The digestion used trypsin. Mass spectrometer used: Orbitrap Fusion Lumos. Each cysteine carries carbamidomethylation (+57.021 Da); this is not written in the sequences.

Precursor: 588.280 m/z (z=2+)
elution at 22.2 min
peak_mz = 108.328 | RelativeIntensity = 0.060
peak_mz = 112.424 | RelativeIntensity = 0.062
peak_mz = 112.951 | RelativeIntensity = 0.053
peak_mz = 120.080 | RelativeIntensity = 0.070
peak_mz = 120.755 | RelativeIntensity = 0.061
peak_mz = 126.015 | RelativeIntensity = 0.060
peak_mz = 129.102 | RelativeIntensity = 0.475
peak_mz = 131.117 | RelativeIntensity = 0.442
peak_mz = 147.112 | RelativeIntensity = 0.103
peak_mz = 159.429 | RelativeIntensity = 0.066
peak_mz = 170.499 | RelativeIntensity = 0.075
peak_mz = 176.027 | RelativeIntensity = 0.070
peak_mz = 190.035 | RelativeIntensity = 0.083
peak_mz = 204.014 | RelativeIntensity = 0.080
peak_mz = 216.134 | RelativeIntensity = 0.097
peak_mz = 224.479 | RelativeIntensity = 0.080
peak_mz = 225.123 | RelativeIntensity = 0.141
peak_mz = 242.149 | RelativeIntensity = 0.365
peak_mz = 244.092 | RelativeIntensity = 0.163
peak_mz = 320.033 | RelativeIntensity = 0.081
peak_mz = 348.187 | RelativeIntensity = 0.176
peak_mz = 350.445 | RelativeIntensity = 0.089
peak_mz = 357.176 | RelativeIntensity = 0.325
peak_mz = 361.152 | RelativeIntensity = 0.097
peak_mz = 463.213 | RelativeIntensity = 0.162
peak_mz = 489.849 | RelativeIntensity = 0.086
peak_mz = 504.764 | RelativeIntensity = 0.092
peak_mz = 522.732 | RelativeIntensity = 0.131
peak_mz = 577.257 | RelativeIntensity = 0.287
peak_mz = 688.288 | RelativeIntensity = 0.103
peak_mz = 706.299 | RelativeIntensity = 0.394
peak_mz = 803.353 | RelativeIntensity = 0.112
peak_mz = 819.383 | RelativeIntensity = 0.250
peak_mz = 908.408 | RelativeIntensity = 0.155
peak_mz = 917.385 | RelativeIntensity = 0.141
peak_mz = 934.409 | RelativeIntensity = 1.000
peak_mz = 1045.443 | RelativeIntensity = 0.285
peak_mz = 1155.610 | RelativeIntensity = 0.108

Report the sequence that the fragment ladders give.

Precursor at m/z 588.280 and 2+, hence neutral mass 1174.545 Da.

y series, read from the C-terminus, starting from water plus a proton (19.018):
y1 147.112: +128.094 = K
y3 348.187: +201.075 = a gap consistent with N + S
y4 463.213: +115.026 = D
y5 577.257: +114.044 = N
y6 706.299: +129.042 = E
y7 819.383: +113.084 = L/I
y8 934.409: +115.026 = D
The gap from the last y ion to the whole peptide (MH+) is 241.14, which corresponds to a gap consistent with L/I + Q

Take a proton (1.007) as the start and read the b series from the N-terminus:
b2 242.149: +241.142 = a gap consistent with L/I + Q
b3 357.176: +115.027 = D

These steps get as far as [gap 241.142]DLEND[gap 201.075]K, leaving the gaps open. L stands for leucine or isoleucine, which have the same mass.

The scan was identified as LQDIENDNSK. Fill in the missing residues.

241.142: LQ, 241.143 by calculation
201.075: NS, 201.075 by calculation
Calculated mass 1174.547 Da; observed 1174.545 Da.

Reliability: 0.99
Ion assignments:
* 147.11 = y1
* 348.19 = y3
* 463.21 = y4
* 577.26 = y5
* 706.30 = y6
* 819.38 = y7
* 934.41 = y8
* 242.15 = b2
* 357.18 = b3
* 129.10 = y1-H2O
* 216.13 = y2-H2O
* 688.29 = y6-H2O
* 917.39 = y8-NH3
* 1045.44 = y9-NH3
* 522.73 = y9-H2O++
* 225.12 = b2-NH3
* 244.09 = QD internal